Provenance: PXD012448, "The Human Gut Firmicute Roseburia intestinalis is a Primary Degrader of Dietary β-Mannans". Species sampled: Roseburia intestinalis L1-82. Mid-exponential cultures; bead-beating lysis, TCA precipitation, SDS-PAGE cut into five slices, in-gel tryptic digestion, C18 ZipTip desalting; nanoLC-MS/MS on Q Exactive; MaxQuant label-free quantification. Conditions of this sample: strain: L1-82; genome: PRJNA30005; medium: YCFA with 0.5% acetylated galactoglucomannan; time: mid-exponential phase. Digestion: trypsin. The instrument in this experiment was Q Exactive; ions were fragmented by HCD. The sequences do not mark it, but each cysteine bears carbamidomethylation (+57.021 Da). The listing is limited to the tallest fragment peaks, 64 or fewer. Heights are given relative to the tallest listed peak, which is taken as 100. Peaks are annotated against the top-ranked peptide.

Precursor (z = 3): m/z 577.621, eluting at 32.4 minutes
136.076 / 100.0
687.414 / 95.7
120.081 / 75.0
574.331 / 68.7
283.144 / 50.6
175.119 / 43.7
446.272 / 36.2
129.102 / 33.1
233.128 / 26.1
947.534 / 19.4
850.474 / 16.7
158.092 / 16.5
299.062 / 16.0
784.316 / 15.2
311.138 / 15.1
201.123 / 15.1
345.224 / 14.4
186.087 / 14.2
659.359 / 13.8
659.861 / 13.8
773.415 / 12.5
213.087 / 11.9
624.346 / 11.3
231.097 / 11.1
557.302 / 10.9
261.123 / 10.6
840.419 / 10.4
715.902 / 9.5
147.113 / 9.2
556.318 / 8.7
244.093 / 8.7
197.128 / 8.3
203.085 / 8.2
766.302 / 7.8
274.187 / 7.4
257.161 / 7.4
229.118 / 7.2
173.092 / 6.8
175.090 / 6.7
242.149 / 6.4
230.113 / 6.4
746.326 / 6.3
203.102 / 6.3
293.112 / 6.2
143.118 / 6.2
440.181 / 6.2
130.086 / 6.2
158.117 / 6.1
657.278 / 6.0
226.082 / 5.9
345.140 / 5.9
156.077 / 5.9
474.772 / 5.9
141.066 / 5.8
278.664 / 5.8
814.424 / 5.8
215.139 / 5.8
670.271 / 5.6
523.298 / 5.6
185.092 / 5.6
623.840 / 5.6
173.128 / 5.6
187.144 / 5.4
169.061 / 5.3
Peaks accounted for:
* 175.119 = y1 +R
* 274.187 = y2 +V
* 345.224 = y3 +A
* 446.272 = y4 +T
* 574.331 = y5 +Q
* 687.414 = y6 +L
* 850.474 = y7 +Y
* 947.534 = y8 +P
* 311.138 = b2 +FY
* 440.181 = b3 +E
* 670.271 = b5 +TE
* 784.316 = b6 +N
* 158.092 = y1-NH3
* 257.161 = y2-NH3
* 556.318 = y5-H2O
* 557.302 = y5-NH3
* 278.664 = y5-H2O(2+)
* 766.302 = b6-H2O
* 283.144 = a2
* 173.092 = internal TA
* 203.102 = internal ET-CO
* 213.087 = internal ET-H2O
* 226.082 = internal EN-H2O
* 230.113 = internal QT
* 231.097 = internal ET
* 233.128 = internal PY-CO
* 242.149 = internal LQ
* 244.093 = internal EN
* 261.123 = internal PY
* 293.112 = internal YE
* 345.140 = internal TEN
* 120.081 = imm. F
* 136.076 = imm. Y
Plausible peptides:
1. FYETENPYLQTAVR	firm, 99%
Modified residues: none; Elemental formula: C79H115N19O25; Share of listed intensity explained: 72%; Cleavages seen: 11 of 13; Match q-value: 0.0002; Source protein: Iron-sulfur cluster carrier protein (apbC, A0AAQ2Z8T2); Position in protein: 264-277; Order not shown by the fragments: F1-Y2, T4-E5